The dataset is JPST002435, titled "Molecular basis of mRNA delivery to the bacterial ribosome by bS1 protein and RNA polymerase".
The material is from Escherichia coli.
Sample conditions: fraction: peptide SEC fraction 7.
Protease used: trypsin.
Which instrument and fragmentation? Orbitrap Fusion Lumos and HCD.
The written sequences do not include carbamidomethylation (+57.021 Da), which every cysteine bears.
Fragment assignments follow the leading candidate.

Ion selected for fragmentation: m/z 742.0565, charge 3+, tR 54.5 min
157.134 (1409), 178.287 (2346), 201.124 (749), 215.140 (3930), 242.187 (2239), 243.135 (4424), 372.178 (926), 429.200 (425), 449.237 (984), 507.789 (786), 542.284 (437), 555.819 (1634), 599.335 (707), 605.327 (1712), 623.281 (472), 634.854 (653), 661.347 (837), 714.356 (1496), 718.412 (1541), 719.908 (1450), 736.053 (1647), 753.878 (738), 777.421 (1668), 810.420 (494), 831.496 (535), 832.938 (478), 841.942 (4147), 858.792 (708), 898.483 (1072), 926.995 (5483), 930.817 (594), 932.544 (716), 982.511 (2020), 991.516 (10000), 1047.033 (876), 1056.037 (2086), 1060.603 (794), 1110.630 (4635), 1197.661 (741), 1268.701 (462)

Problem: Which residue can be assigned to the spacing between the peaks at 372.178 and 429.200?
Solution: The gap is 57.022, which matches glycine (G), residue mass 57.021.

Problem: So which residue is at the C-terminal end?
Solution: The residue is lysine (K).

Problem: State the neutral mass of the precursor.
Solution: M = (m/z − 1.00728) × 3 = 2223.148 Da.

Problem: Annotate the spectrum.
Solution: y5 (449.237), y7 +GV (605.327), y8 +L (718.412), y9 +L (831.496), y10 +T (932.544), y11 +Q (1060.603), y12 +H (1197.661), y12(2+) (599.335), y13 +A (1268.701), y13(2+) (634.854), y15(2+) +GL (719.908), y16(2+) +D (777.421), y17(2+) +E (841.942), y18(2+) +L (898.483), y19(2+) +G (926.995), y20(2+) +E (991.516), y20(3+) (661.347), y21(2+) +E (1056.037), b2 +LE (243.135), b3 +E (372.178), b4 +G (429.200), b5 +L (542.284), b14(2+) (753.878), b15(2+) +L (810.420), y17-H2O(2+) (832.938), y20-H2O(2+) (982.511), y21-H2O(2+) (1047.033), a2 (215.140), prec-H2O(3+) (736.053), int VT (201.124)

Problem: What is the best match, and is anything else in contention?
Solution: LEEGLEDGLAHQTLLGVTGSGK
Certainty: very high
Not ruled out: none